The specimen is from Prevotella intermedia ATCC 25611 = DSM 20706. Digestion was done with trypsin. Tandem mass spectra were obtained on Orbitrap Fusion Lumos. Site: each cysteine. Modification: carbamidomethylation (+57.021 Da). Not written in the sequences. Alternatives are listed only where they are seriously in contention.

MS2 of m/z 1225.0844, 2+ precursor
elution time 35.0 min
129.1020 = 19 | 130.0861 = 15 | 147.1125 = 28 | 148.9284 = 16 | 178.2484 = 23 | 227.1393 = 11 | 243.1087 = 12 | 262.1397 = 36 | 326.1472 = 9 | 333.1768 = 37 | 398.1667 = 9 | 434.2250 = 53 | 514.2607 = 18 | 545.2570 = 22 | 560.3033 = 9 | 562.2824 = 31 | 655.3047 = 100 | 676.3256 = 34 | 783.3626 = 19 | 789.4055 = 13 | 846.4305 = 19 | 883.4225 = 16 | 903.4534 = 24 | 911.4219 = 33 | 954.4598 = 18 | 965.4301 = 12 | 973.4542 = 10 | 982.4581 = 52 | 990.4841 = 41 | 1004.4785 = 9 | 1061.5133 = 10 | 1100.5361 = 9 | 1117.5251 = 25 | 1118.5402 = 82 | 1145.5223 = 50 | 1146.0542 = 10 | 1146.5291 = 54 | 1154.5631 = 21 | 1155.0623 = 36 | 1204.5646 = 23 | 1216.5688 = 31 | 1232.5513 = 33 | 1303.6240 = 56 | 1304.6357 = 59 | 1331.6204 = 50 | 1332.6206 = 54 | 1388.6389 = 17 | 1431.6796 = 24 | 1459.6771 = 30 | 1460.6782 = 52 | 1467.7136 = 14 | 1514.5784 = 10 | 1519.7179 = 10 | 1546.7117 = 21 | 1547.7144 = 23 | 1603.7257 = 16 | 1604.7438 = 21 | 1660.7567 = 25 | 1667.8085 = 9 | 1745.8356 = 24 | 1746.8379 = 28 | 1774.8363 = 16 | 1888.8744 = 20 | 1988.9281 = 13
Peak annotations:
y_1-18: 129.1020
y_1-17: 130.0861
y_1: 147.1125
a_2: 227.1393
internal NQ: 243.1087
y_2: 262.1397
y_3: 333.1768
y_4: 434.2250
internal IRED: 514.2607
y_5-17: 545.2570
y_5: 562.2824
b_5: 655.3047
y_6: 676.3256
b_6: 783.3626
y_7: 789.4055
y_8: 846.4305
a_8: 883.4225
y_9: 903.4534
b_8: 911.4219
a_9: 954.4598
b_9-17: 965.4301
y_10-17: 973.4542
b_9: 982.4581
y_10: 990.4841
y_11: 1061.5133
y_12-18: 1100.5361
a_10: 1117.5251
y_12: 1118.5402
b_10: 1145.5223
y_23-17^2: 1146.0542
b_10 isotope: 1146.5291
y_23^2: 1154.5631
y_23^2 isotope: 1155.0623
a_11: 1204.5646
precursor-17^2: 1216.5688
b_11: 1232.5513
a_12: 1303.6240
y_14: 1304.6357
b_12: 1331.6204
b_12 isotope: 1332.6206
b_13: 1388.6389
a_14: 1431.6796
b_14: 1459.6771
b_14 isotope: 1460.6782
y_15: 1467.7136
b_15: 1546.7117
b_15 isotope: 1547.7144
b_16: 1603.7257
b_17: 1660.7567
Sequence: (+26.02)-DIREDQGAAYSVGASGGLNQTADK (prob. 80%) / other (prob. 20%)
Neutral mass: 2448.154 Da